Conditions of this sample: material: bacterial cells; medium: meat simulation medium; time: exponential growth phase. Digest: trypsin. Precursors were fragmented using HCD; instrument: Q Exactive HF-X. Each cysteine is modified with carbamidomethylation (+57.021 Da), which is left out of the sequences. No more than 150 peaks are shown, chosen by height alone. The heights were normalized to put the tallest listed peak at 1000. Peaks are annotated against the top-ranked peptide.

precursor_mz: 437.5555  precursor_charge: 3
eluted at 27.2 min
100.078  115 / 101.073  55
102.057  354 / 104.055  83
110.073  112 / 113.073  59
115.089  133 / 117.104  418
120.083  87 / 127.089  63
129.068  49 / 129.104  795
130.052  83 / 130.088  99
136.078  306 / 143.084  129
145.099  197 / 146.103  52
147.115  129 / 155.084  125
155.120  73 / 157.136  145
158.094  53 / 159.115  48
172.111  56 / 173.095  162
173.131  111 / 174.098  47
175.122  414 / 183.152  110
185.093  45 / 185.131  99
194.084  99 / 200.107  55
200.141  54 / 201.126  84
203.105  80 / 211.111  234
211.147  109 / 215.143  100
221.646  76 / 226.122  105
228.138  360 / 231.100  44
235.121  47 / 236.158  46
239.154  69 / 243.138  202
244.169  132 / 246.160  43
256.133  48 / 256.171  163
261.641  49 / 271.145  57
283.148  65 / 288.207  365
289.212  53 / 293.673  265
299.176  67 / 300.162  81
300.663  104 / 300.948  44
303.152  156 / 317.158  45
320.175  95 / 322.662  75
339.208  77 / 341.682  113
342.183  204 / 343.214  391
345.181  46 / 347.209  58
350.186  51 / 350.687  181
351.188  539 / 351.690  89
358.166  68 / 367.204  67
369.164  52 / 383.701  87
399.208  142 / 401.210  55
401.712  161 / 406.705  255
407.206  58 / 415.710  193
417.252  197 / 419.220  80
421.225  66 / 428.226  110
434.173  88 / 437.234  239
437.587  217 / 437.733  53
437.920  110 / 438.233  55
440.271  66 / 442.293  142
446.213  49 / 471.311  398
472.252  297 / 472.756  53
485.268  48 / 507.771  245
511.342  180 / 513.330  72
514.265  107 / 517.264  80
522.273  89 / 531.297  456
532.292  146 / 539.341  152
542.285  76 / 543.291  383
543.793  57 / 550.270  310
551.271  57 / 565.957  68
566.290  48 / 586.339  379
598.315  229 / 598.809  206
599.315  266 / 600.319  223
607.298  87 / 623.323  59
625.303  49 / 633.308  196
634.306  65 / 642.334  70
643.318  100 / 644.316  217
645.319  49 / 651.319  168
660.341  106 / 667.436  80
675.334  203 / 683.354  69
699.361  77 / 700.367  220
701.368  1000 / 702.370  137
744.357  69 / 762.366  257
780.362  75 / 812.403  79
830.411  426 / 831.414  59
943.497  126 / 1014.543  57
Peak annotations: y(1) 175.122; y(2) 288.207; y(3) 417.252; y(4) 531.297; y(5) 660.341; b(2) 320.175; b(3) 421.225; b(4) 550.270; b(5) 651.319; b(6) 780.362; y(1)-NH3 158.094; y(4)-NH3 514.265; y(5)-H2O 642.334; y(5)-NH3 643.318; y(6)-NH3 744.357; b(2)-NH3 303.152; b(5)-H2O 633.308; b(5)-H2O++ 317.158; a(4) 522.273; a(5) 623.323; immonium E 102.057; immonium Y 136.078; y(2) 13C 289.212; b(4) 13C 551.271; b(5)-H2O 13C 634.306
Call: YRTETENELR - firm
Mods: none | Molecular formula: C54H87N17O21 | Matched intensity: 19% | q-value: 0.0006 | Protein match: Ribonuclease Y (rny, A0A1D2LR56) | Position in protein: 69-78